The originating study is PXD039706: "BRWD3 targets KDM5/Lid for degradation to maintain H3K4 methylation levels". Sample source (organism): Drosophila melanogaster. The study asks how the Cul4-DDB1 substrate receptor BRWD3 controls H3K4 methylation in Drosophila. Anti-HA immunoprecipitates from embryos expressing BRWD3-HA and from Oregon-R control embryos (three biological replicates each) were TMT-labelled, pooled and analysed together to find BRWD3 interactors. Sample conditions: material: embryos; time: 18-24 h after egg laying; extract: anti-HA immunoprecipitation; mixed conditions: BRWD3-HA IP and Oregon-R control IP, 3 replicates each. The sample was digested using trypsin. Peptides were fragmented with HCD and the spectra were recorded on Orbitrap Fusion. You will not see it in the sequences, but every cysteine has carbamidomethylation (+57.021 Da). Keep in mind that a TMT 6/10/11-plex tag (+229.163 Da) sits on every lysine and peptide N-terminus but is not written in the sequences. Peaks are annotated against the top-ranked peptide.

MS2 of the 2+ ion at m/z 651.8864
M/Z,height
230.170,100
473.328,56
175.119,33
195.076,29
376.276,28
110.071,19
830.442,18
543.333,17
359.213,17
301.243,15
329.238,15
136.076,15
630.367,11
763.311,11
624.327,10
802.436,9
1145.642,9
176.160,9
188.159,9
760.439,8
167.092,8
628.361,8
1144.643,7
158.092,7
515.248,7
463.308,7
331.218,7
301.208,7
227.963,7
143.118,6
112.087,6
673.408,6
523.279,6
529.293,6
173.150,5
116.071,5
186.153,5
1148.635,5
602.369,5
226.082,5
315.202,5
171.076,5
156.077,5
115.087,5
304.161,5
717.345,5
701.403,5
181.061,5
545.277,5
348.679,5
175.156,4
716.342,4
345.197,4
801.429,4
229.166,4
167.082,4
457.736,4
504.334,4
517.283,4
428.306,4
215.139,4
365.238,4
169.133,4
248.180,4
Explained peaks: cleaved tag 230.17 | a1 301.24 | b1 329.24 | y1 376.28 | b2 428.31 | y2 473.33 | b3 543.33 | y3 602.37 | b4 630.37 | y4 673.41 | b5 701.40 | y5 760.44 | b6 830.44
Candidates, best first:
1. VVDSAEPK (prob. 99%)
Mods: only the fixed ones | Elemental formula: C52[13C]8H101N11[15N]2O18 | Error: -1.1 ppm | Explained intensity: 43% | Bonds covered: 7 of 7